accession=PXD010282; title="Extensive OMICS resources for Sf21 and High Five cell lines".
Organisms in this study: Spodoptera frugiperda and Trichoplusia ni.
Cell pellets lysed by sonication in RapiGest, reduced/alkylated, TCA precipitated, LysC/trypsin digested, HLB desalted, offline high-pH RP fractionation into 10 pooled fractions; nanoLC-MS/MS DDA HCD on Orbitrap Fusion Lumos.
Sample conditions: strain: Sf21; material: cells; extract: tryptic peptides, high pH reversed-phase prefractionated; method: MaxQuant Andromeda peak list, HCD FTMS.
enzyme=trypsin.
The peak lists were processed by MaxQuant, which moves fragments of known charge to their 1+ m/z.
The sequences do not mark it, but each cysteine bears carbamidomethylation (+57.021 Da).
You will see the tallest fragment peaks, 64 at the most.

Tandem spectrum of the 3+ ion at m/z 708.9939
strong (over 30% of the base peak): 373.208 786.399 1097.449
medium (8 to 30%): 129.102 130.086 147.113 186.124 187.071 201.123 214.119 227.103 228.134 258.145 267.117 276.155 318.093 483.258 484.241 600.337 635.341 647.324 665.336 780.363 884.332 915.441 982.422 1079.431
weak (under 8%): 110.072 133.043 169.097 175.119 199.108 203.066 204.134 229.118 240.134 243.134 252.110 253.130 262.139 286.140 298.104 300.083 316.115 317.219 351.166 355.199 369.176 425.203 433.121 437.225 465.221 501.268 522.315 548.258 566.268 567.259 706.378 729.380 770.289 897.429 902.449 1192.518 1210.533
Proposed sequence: NVNHTVDSDDLEGEVQPEK 99%
Mods: none | Molecular formula: C87H137N25O37 | Calculated mass: 2123.9607 Da | Error: -0.4 ppm | Residues the ladder does not order: N1-V2, N3-H4, S8-D9
Peaks accounted for:
imm(H) 110.072
y1-H2O 129.102
y1-NH3 130.086
y1 147.113
a2 186.124
internal EG 187.071
internal PE-CO 199.108
internal TV 201.123
internal DS 203.066
b2 214.119
internal PE 227.103
internal VQ 228.134
internal DL 229.118
internal LE 243.134
internal NH 252.110
y2-H2O 258.145
y2 276.155
internal GEV 286.140
internal EGE-H2O 298.104
internal DSD-H2O 300.083
internal EGE 316.115
internal DSD 318.093
y3-H2O 355.199
y3 373.208
internal DSDD 433.121
a4 437.225
b4 465.221
y4-H2O 483.258
y4-NH3 484.241
y4 501.268
b5-H2O 548.258
b5 566.268
y5 600.337
b6-H2O 647.324
b6 665.336
y6 729.380
b7 780.363
y7 786.399
y8-H2O 897.429
y8 915.441
b9 982.422
b10-H2O 1079.431
b10 1097.449
b11-H2O 1192.518
b11 1210.533